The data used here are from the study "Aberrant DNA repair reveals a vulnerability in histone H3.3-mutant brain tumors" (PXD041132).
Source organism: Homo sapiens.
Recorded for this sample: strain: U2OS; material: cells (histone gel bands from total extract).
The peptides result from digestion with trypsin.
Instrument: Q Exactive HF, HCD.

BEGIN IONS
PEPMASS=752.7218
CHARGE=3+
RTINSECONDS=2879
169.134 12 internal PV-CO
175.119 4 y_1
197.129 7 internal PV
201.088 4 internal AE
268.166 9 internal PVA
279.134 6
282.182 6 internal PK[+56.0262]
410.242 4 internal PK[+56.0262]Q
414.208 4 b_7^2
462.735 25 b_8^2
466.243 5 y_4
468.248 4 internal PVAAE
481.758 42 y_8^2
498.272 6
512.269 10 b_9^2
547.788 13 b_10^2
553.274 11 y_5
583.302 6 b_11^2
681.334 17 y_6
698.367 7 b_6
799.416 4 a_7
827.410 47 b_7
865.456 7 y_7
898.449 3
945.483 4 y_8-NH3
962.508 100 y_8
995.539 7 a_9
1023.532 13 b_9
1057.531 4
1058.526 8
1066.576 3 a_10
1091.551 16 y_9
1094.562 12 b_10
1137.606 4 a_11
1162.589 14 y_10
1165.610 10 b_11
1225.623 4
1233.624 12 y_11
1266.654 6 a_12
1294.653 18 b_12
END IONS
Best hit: MLREPAEPVAAEPK[+56.0262]QSGSFR
Posterior probability: 90%
Modifications: propionylation on K14
Elemental formula: C98H158N28O31S
Share of listed intensity explained: 94%
Backbone bonds with an ion: 12 of 19
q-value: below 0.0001
Protein: PDZ and LIM domain protein 4 (PDLIM4, P50479)
Position in protein: 193-212
Species: Homo sapiens
Measured neutral mass: 2255.144 Da